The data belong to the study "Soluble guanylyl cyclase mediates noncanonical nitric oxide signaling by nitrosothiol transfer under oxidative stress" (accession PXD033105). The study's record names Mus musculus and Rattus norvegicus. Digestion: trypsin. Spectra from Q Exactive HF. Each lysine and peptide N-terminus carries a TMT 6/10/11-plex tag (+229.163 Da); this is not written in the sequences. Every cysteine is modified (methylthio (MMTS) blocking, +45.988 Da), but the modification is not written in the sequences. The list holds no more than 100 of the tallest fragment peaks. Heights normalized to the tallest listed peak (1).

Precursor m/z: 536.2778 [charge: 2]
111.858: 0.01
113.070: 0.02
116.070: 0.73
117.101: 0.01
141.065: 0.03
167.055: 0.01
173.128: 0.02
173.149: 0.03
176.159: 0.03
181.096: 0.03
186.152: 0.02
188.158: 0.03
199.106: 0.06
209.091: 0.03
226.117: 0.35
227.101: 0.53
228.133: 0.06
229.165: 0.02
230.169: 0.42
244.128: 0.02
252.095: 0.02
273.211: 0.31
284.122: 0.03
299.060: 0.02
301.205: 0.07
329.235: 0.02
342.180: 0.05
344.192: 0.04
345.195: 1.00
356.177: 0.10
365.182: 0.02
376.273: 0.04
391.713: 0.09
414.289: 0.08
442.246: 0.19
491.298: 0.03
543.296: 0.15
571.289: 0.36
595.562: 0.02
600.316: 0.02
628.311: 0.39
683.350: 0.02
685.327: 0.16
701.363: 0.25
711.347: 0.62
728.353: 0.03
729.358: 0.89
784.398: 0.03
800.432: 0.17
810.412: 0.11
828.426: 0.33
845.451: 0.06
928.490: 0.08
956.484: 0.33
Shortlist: {"DPEGTVQP": 0.99}
PTMs: only the fixed ones
Chemical formula: C43[13C]4H75N10[15N]O17
Precursor mass error: -3.4 ppm
Bonds covered: 7 of 7
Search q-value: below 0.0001
Residues the ladder does not order: none
Peak annotations:
  116.070 y1
  226.117 y2-H2O
  227.101 y2-NH3
  228.133 int VQ
  230.169 intact tag
  244.128 y2
  284.122 int PEG
  345.195 b1
  442.246 b2
  543.296 a3
  571.289 b3
  600.316 a4
  628.311 b4
  701.363 a5
  711.347 b5-H2O
  729.358 b5
  800.432 a6
  810.412 b6-H2O
  828.426 b6
  928.490 a7
  956.484 b7